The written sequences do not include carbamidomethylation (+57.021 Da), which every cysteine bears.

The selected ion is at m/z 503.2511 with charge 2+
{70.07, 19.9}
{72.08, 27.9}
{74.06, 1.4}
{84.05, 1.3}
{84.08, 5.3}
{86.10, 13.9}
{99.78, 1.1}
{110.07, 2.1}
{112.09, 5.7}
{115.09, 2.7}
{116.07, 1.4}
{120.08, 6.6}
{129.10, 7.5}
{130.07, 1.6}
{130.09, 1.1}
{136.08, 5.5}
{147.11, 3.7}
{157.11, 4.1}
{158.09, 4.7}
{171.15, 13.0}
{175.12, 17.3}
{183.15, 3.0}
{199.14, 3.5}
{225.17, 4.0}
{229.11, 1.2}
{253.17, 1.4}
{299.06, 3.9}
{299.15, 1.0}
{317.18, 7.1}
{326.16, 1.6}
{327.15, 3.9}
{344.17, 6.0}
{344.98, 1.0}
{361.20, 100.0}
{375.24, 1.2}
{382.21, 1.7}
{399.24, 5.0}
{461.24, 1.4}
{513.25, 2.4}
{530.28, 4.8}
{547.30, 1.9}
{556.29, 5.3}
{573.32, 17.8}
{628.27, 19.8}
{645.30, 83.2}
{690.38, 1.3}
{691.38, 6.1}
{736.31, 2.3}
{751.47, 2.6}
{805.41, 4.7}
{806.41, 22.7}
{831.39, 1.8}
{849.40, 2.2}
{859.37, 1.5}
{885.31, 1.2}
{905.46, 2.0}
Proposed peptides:
* RLEMDWR, probability 99%
PTMs: none
Chemical formula: C43H68N14O12S
Calculated monoisotopic mass: 1004.4862 Da
Precursor mass error: +1.5 ppm
Matched intensity: 58%
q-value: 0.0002
Neutral mass: 1004.488 Da
Order taken from the database: none
Peaks accounted for:
{70.07, 19.9} ?
{72.08, 27.9} ?
{74.06, 1.4} ?
{84.05, 1.3} immonium E-H2O
{84.08, 5.3} ?
{86.10, 13.9} immonium L/I
{99.78, 1.1} ?
{110.07, 2.1} ?
{112.09, 5.7} immonium R-NH3
{115.09, 2.7} ?
{116.07, 1.4} ?
{120.08, 6.6} ?
{129.10, 7.5} ?
{130.07, 1.6} ?
{130.09, 1.1} ?
{136.08, 5.5} ?
{147.11, 3.7} ?
{157.11, 4.1} y1-H2O
{158.09, 4.7} y1-NH3
{171.15, 13.0} ?
{175.12, 17.3} y1
{183.15, 3.0} ?
{199.14, 3.5} ?
{225.17, 4.0} ?
{229.11, 1.2} ?
{253.17, 1.4} b2-NH3
{299.06, 3.9} ?
{299.15, 1.0} ?
{317.18, 7.1} ?
{326.16, 1.6} ?
{327.15, 3.9} ?
{344.17, 6.0} y2-NH3
{344.98, 1.0} ?
{361.20, 100.0} y2
{375.24, 1.2} ?
{382.21, 1.7} b3-NH3
{399.24, 5.0} b3
{461.24, 1.4} ?
{513.25, 2.4} b4-NH3
{530.28, 4.8} b4
{547.30, 1.9} ?
{556.29, 5.3} ?
{573.32, 17.8} ?
{628.27, 19.8} b5-NH3
{645.30, 83.2} b5
{690.38, 1.3} ?
{691.38, 6.1} ?
{736.31, 2.3} y5
{751.47, 2.6} ?
{805.41, 4.7} ?
{806.41, 22.7} ?
{831.39, 1.8} b6
{849.40, 2.2} y6
{859.37, 1.5} ?
{885.31, 1.2} ?
{905.46, 2.0} ?

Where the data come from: Origin (species): Schistosoma mansoni. Recorded for this sample: material: esophageal fragment; time: adult, 45 days after mouse infection. The protease used was trypsin.